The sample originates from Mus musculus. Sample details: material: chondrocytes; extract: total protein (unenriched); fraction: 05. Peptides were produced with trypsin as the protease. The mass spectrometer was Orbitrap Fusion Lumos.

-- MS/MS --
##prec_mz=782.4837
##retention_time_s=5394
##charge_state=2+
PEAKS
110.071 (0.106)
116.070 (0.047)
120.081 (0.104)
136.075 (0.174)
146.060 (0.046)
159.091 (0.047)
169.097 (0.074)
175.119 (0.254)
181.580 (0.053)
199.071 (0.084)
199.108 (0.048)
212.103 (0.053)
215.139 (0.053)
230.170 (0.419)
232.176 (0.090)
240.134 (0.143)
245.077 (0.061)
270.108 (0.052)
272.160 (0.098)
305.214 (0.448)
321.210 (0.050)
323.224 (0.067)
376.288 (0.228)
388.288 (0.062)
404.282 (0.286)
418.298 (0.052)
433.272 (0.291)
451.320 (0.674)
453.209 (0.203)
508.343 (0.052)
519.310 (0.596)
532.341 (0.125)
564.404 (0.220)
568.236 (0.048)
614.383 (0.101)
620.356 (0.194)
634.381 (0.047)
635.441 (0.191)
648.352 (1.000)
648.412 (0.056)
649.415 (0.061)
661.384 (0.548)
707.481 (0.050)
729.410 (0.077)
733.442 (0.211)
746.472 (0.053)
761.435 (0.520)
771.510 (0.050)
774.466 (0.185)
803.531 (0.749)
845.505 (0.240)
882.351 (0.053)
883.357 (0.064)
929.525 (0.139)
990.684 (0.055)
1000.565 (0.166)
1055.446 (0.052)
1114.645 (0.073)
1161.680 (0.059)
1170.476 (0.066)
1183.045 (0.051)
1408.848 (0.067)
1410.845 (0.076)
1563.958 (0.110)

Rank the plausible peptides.
(+304.21)-VDELPAALK(+304.21)
Reliability: 99%

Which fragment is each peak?
- 169.097: int(PA)
- 240.134: int(PAA)
- 245.077: int(DE)
- 305.214: intact tag
- 376.288: a1
- 404.282: b1
- 451.320: y1
- 519.310: b2
- 564.404: y2
- 620.356: a3
- 635.441: y3
- 648.352: b3
- 733.442: a4
- 761.435: b4
- 803.531: y5
- 929.525: b6
- 1000.565: b7
- 1563.958: parent

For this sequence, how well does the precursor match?
0.0 ppm, based on a calculated m/z of 782.4837.